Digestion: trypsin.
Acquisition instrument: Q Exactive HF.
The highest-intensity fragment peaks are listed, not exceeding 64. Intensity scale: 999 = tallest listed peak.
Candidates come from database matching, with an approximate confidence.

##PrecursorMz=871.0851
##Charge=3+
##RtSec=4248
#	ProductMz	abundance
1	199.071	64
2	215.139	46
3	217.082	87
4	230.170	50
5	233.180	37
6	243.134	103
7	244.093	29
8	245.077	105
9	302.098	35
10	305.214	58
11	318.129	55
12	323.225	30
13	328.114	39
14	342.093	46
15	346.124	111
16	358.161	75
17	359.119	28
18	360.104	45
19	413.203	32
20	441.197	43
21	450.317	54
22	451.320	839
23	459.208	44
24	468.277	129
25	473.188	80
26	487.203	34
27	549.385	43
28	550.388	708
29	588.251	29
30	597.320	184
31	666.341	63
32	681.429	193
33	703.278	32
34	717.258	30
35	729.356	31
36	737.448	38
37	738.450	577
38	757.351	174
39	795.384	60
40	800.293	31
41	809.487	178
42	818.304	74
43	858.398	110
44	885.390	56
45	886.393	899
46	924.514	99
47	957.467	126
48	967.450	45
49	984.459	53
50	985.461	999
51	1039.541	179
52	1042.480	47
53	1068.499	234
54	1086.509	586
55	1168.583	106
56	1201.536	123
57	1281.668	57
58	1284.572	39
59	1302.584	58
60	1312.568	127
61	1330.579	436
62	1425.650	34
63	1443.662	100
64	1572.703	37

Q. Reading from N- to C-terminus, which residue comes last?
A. Lysine, symbol K.

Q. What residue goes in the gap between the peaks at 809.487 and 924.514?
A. The peaks are 115.027 apart, matching aspartate (D) with residue mass 115.027.

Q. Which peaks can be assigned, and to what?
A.
b5	985.46
b4	886.39
y1	451.32
y2	550.39
b6	1086.51
y4	738.45
b8	1330.58
b6-H2O	1068.50
y3	681.43
b2	597.32
y7	1039.54
y5	809.49
b3	757.35
b1	468.28
b8-H2O	1312.57
a5	957.47
b7	1201.54
TN(+0.98)E internal	346.12
a4	858.40
y8	1168.58
N(+0.98)E internal	245.08
EL internal	243.13
b9	1443.66
y6	924.51
TN(+0.98) internal	217.08
LEDD internal	473.19
N(+0.98)EL internal	358.16
TN(+0.98)-H2O internal	199.07
cleaved tag	305.21
a8	1302.58
y9	1281.67
EL-CO internal	215.14
EDD-H2O internal	342.09
b5-H2O	967.45
EDD internal	360.10
TN(+0.98)EL internal	459.21
TN(+0.98)E-H2O internal	328.11
b10	1572.70
DDA internal	302.10
N(+0.98)ELE internal	487.20
b9-H2O	1425.65
a3	729.36
DAG internal	244.09
DDAG internal	359.12

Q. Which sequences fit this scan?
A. (+304.21)-YEC(+57.02)EVTN(+0.98)ELEDDAGMVK(+304.21) (confidence 99%)